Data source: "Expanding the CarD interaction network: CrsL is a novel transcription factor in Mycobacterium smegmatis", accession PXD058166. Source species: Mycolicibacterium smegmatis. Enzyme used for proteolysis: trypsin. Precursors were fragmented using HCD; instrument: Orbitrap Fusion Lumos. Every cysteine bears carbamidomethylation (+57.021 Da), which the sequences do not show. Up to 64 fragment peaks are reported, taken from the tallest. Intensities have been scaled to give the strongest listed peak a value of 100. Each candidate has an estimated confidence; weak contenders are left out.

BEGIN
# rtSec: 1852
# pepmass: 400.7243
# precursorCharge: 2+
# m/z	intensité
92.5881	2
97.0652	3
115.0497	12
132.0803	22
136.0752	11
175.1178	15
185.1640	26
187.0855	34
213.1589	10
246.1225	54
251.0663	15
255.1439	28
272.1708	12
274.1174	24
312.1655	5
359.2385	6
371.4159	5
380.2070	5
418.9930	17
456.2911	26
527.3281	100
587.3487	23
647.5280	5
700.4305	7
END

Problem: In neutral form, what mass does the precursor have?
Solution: Applying (m/z − 1.00728) × 2 yields 799.434 Da.

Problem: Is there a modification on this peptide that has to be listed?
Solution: The answer is no.

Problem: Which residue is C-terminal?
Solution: R, that is, arginine.

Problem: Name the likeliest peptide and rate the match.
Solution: SWAALPR
Match confidence: 0.90

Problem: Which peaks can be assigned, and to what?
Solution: 175.1178 y1, 272.1708 y2, 456.2911 y4, 527.3281 y5, 274.1174 b2, 255.1439 y2-NH3, 246.1225 a2

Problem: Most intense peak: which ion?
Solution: Ion y5 is the peak at m/z 527.3281: the last 5 residues (AALPR), charge 1+.